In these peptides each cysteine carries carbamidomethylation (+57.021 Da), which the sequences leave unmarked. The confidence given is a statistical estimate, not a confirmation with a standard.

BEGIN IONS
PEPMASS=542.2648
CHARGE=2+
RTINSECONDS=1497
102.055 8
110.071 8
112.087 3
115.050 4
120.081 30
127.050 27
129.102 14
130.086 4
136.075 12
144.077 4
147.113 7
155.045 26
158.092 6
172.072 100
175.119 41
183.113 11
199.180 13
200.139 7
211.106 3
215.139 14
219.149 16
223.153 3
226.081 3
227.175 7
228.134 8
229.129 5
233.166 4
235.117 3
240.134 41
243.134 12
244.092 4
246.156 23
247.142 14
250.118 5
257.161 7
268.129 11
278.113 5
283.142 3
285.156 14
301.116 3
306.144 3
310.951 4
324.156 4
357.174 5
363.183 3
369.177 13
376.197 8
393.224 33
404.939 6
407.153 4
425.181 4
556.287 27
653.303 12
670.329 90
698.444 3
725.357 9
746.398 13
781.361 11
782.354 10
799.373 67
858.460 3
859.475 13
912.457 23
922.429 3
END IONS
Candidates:
1. GNLENYFAR (confidence 99%)
Mods: none; Monoisotopic mass: 1082.5145 Da; Error: +0.5 ppm; Cleavages seen: 7 of 8; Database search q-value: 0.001; Protein: Ribosomal protein L10.e (H312_01170, A0A059F2J4); Location: 204-212; Species: Anncaliia algerae; Precursor neutral mass: 1082.515 Da
Peak labels:
| m/z | ion |
|---|---|
| 175.119 | y1 |
| 246.156 | y2 |
| 393.224 | y3 |
| 556.287 | y4 |
| 670.329 | y5 |
| 799.373 | y6 |
| 912.457 | y7 |
| 172.072 | b2 |
| 285.156 | b3 |
| 158.092 | y1-NH3 |
| 229.129 | y2-NH3 |
| 376.197 | y3-NH3 |
| 653.303 | y5-NH3 |
| 781.361 | y6-H2O |
| 782.354 | y6-NH3 |
| 155.045 | b2-NH3 |
| 268.129 | b3-NH3 |
| 144.077 | a2 |
| 257.161 | a3 |
| 200.139 | NL-CO internal |
| 215.139 | LE-CO internal |
| 226.081 | EN-H2O internal |
| 228.134 | NL internal |
| 243.134 | LE internal |
| 244.092 | EN internal |
| 250.118 | NY-CO internal |
| 278.113 | NY internal |
| 357.174 | NLE internal |
| 407.153 | ENY internal |
| 425.181 | NYF internal |
| 102.055 | E immonium |
| 112.087 | R-NH3 immonium |
| 120.081 | F immonium |
| 136.075 | Y immonium |

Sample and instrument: Species sampled: Anncaliia algerae. The study sought new polar tube proteins of the microsporidian Anncaliia algerae. Polar tubes were purified from germinated spores, and their proteins were extracted in three ways (total extract, SDS extract, and sequential SDS then DTT extract) and identified by LC-MS/MS. Sample details: material: purified polar tubes from germinated spores; extract: 2.5% SDS extract. The enzyme used for digestion was trypsin. Fragmentation by HCD; spectra measured on Q Exactive HF.